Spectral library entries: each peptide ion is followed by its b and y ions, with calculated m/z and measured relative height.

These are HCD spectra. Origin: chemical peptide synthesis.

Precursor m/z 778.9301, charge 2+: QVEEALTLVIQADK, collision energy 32
```text
147.113,161 y1
228.134,338 b2
262.140,193 y2
333.177,290 y3
357.177,129 b3
461.235,500 y4
486.219,129 b4
557.257,81 b5
574.320,758 y5
673.388,548 y6
786.472,451 y7
887.520,999 y8
1000.604,660 y9
1071.641,483 y10
1200.683,274 y11
1329.726,564 y12
```

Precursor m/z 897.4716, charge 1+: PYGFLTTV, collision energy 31
```text
219.134,70 y2
261.123,340 b2
318.145,879 b3
320.182,60 y3
433.266,20 y4
465.213,999 b4
578.297,370 b5
580.334,10 y5
679.345,140 b6
780.393,60 b7
```

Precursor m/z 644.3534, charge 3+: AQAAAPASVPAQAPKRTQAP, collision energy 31
```text
200.103,350 b2
271.140,290 b3
342.177,170 b4
413.214,100 b5
572.315,20 y5
582.828,270 y11²⁺
632.362,50 y12²⁺
675.878,80 y13²⁺
700.410,10 y6
711.397,50 y14²⁺
758.423,20 b16²⁺
759.923,999 y15²⁺
795.442,220 y16²⁺
797.463,70 y7
830.960,120 y17²⁺
866.479,240 y18²⁺
868.500,40 y8
996.559,20 y9
1067.596,20 y10
1164.648,440 y11
1263.717,20 y12
1350.749,10 y13
```

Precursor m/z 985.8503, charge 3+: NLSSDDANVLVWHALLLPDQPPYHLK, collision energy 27
```text
147.113,15 y1
228.134,588 b2
260.197,15 y2
315.166,103 b3
397.256,44 y3
517.225,15 b5
547.785,191 y9²⁺
604.327,44 y10²⁺
632.252,29 b6
657.372,29 y5
754.425,250 y6
761.868,44 b14²⁺
818.410,44 b15²⁺
821.459,73 y14²⁺
874.952,44 b16²⁺
882.483,162 y7
914.499,103 y15²⁺
916.401,29 b9
931.494,29 b17²⁺
964.033,44 y16²⁺
997.510,29 y8
1020.575,118 y17²⁺
1070.109,59 y18²⁺
1094.563,705 y9
1127.131,88 y19²⁺
1162.649,73 y20²⁺
1207.647,191 y10
1220.163,103 y21²⁺
1277.676,132 y22²⁺
1320.731,103 y11
1321.192,338 y23²⁺
1348.677,29 b24²⁺
1364.708,999 y24²⁺
1433.815,59 y12
1504.852,59 y13
1635.812,73 b15
1641.911,44 y14
1827.990,44 y15
```

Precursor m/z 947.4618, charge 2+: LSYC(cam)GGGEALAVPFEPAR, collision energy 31
```text
175.119,40 y1
201.123,20 b2
343.209,230 y3
364.187,10 b3
472.251,30 y4
524.217,10 b4
619.320,10 y5
716.373,999 y6
815.441,160 y7
824.324,10 b8
886.478,230 y8
895.361,30 b9
999.562,130 y9
1070.599,140 y10
1079.483,10 b11
1199.642,40 y11
1256.663,50 y12
1313.685,60 y13
1370.706,160 y14
1530.737,50 y15
```

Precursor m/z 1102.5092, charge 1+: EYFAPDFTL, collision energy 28
```text
233.150,30 y2
293.113,160 b2
380.218,60 y3
440.182,190 b3
511.219,60 b4
592.298,999 y5
663.335,210 y6
723.298,30 b6
810.403,20 y7
870.367,50 b7
971.415,30 b8
```

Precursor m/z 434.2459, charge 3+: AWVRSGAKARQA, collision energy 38
```text
218.114,20 y2
258.124,120 b2
287.177,30 y5²⁺
322.696,10 y6²⁺
357.192,30 b3
374.215,100 y3
394.722,40 y8²⁺
428.743,20 b8²⁺
445.252,380 y4
464.262,80 b9²⁺
472.773,130 y9²⁺
513.293,50 b4
522.307,999 y10²⁺
542.312,20 b10²⁺
573.347,110 y5
615.347,679 y11²⁺
644.384,40 y6
657.347,80 b6
701.405,90 y7
728.384,40 b7
788.437,150 y8
927.516,50 b9
```

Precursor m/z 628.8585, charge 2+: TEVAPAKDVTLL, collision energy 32
```text
132.102,80 y1
231.098,999 b2
245.186,90 y2
330.166,390 b3
401.203,80 b4
406.711,20 b8²⁺
428.761,90 y8²⁺
688.424,40 y6
759.461,20 y7
812.415,50 b8
856.514,340 y8
911.483,80 b9
927.551,130 y9
1012.531,150 b10
1026.619,80 y10
```

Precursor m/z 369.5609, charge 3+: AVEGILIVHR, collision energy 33
```text
171.113,310 b2
175.119,649 y1
206.127,30 y3²⁺
262.669,40 y4²⁺
300.155,210 b3
312.178,370 y2
319.211,90 y5²⁺
357.177,40 b4
411.246,999 y3
524.330,919 y4
637.414,869 y5
750.498,70 y6
807.520,90 y7
```

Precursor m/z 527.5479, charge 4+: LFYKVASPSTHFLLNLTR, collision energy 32
```text
175.119,140 y1
261.160,270 b2
276.167,170 y2
372.217,30 y9³⁺
389.251,160 y3
405.231,20 b7²⁺
411.221,30 b11³⁺
424.223,50 b3
433.579,160 y11³⁺
460.243,30 b12³⁺
462.589,20 y12³⁺
503.294,460 y4
507.298,250 y8²⁺
552.318,20 b4
557.822,120 y9²⁺
561.990,260 y15³⁺
601.338,240 y10²⁺
649.864,999 y11²⁺
651.386,50 b5
665.367,430 y17³⁺
689.861,140 b12²⁺
693.380,490 y12²⁺
722.424,80 b6
728.899,490 y13²⁺
746.403,90 b13²⁺
778.433,829 y14²⁺
802.945,40 b14²⁺
809.456,60 b7
842.481,190 y15²⁺
876.530,450 y7
924.012,20 y16²⁺
1013.589,110 y8
1094.588,20 b10
1114.637,50 y9
1201.669,50 y10
1298.722,60 y11
```

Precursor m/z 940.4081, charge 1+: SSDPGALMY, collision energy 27
```text
182.081,10 y1
290.098,40 b3
313.122,50 y2
387.151,10 b4
444.173,50 b5
515.210,539 b6
628.294,999 b7
651.317,599 y6
759.334,480 b8
766.344,30 y7
```

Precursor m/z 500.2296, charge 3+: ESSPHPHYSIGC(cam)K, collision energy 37
```text
147.113,420 y1
217.082,90 b2
307.143,410 y2
364.165,999 y3
432.705,519 y7²⁺
477.249,430 y4
481.232,430 y8²⁺
549.761,140 y9²⁺
564.281,999 y5
598.287,190 y10²⁺
641.803,20 y11²⁺
685.320,70 y12²⁺
727.344,849 y6
772.337,20 b7
864.403,360 y7
961.456,969 y8
```